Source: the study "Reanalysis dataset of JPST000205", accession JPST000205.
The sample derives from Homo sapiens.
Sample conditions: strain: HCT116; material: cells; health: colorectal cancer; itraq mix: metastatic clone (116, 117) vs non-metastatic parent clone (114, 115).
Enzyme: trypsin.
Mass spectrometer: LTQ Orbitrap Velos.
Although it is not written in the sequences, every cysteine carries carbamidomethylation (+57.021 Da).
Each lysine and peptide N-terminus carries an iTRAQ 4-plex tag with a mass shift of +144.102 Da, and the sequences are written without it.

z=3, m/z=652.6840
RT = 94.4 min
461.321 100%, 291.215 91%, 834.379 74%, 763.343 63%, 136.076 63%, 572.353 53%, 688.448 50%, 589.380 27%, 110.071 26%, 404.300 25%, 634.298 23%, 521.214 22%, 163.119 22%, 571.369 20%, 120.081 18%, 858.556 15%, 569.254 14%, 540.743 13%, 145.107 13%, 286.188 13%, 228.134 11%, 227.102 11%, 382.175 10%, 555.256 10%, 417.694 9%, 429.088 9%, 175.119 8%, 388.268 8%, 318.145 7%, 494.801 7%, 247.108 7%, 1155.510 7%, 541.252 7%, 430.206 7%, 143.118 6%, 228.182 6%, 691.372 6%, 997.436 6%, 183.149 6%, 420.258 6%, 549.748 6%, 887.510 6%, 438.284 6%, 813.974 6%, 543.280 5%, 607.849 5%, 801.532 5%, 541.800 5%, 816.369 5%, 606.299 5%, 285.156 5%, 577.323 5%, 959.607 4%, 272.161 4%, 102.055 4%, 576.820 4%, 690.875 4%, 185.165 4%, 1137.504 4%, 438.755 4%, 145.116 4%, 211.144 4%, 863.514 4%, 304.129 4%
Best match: ESCLEAYTGIVQGLK (0.99)
PTMs: only the fixed ones | Calculated mass: 1955.0277 Da | Mass error: +1.2 ppm | Intensity explained: 67% | Bonds covered: 12 of 14 | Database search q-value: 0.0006 | Protein: Importin subunit beta-1 (KPNB1, Q14974) | Position in protein: 763-777 | Organism: Homo sapiens | Order not fixed by the main ion series: E1-C3
Peak assignments: [(102.055, "imm E"), (136.076, "imm Y"), (228.134, "int VQ"), (272.161, "int TGI"), (285.156, "int VQG"), (291.215, "y1"), (404.300, "y2"), (461.321, "y3"), (521.214, "b3"), (571.369, "y4-H2O"), (572.353, "y4-NH3"), (589.380, "y4"), (634.298, "b4"), (688.448, "y5"), (763.343, "b5"), (801.532, "y6"), (816.369, "b6-H2O"), (834.379, "b6"), (858.556, "y7"), (959.607, "y8"), (997.436, "b7"), (1137.504, "b9-H2O"), (1155.510, "b9")]